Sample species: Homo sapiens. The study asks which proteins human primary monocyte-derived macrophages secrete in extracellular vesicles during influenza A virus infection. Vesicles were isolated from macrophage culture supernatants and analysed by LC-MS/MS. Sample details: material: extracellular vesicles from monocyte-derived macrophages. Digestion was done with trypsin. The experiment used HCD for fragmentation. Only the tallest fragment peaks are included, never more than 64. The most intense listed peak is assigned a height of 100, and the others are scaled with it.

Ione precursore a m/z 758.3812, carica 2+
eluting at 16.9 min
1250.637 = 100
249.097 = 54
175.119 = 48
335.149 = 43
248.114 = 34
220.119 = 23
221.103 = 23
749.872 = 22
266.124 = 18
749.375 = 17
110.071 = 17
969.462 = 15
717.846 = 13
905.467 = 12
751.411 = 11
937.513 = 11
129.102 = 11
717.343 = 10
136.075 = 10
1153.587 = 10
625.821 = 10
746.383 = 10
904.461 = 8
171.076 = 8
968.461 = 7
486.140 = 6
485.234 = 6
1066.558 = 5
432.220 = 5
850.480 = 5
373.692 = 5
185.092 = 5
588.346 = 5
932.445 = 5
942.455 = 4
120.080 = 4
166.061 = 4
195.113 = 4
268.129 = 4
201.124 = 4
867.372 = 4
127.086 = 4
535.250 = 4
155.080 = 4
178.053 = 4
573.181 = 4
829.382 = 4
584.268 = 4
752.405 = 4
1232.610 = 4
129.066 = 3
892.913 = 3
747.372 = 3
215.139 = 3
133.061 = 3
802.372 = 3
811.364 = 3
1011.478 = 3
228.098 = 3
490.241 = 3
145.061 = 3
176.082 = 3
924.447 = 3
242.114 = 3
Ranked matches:
- QHPSESVYTALQR - 0.99
Calculated monoisotopic mass: 1514.7478 Da
Matched intensity: 55%
Bonds covered: 8 of 12
Organism: Homo sapiens
Precursor neutral mass: 1514.748 Da
Order not fixed by the main ion series: Q1-H2, T9-Q12
Assignments: 110.071 -> Imm-H | 136.075 -> Imm-Y | 175.119 -> y1 | 185.092 -> internal PS | 248.114 -> b2-H2O | 249.097 -> b2-NH3 | 266.124 -> b2 | 588.346 -> y5 | 625.821 -> y11^2 | 749.375 -> precursor-H2O^2 | 749.872 -> precursor-NH3^2 | 751.411 -> y6 | 850.480 -> y7 | 937.513 -> y8 | 1066.558 -> y9 | 1153.587 -> y10 | 1250.637 -> y11